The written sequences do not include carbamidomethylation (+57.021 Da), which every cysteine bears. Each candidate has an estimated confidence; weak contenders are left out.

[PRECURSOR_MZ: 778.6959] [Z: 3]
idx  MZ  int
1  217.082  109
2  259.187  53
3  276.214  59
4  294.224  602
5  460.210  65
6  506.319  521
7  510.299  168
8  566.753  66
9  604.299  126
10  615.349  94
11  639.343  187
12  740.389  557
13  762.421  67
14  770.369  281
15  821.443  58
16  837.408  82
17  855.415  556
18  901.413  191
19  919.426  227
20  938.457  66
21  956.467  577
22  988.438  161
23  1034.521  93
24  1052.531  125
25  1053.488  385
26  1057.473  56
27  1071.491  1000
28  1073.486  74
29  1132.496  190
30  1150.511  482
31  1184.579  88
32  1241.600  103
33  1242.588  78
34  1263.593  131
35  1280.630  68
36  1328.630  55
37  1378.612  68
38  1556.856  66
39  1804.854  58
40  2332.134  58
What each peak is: 294.224 (y2 +LR[+6.0201]), 510.299 (y4 +TD), 639.343 (y5 +E), 740.389 (y6 +T), 855.415 (y7 +D), 956.467 (y8 +T), 1071.491 (y9 +D), 1184.579 (y10 +L), 1241.600 (y11 +G), 1328.630 (y12 +S), 276.214 (b2 +LR[+6.0201]), 604.299 (b4 +FT[+79.9663]), 919.426 (b7 +PSM), 460.210 (b7^2+), 1150.511 (b10 +SSG), 1263.593 (b11 +L), 1378.612 (b12 +D), 837.408 (y7-H2O), 938.457 (y8-H2O), 1053.488 (y9-H2O), 259.187 (b2-NH3), 506.319 (b4-H3PO4), 770.369 (b6-H2O), 821.443 (b7-H3PO4), 901.413 (b7-H2O), 988.438 (b8-H2O), 1052.531 (b10-H3PO4), 1132.496 (b10-H2O), 566.753 (b10-H2O^2+), 1280.630 (b12-H3PO4), 217.082 (internal-DT)
Candidates:
* LR[+6.0201]FT[+79.9663]PSMSSGLDTDTETDLR[+6.0201]: 99%
PTMs: a heavy SILAC label on R2, phosphorylation on T4 and a heavy SILAC label on R20
Mass error: +0.4 ppm
Explained intensity: 92%
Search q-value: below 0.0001
Source protein: Cyclin-L2 (CCNL2, Q96S94)
Protein positions: 59-78
Protein's organism: Homo sapiens
Residues whose order the peaks leave open: L1-R2, F3-T4, P5-M7, T17-D18, L19-R20

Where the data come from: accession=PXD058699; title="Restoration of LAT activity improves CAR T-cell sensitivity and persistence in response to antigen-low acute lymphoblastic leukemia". The biological source of the sample is Homo sapiens. Digestion enzyme: trypsin. Measured on Q Exactive HF-X. These are deconvoluted peaks, so an ion of higher charge, the precursor included, can appear at its 1+ m/z.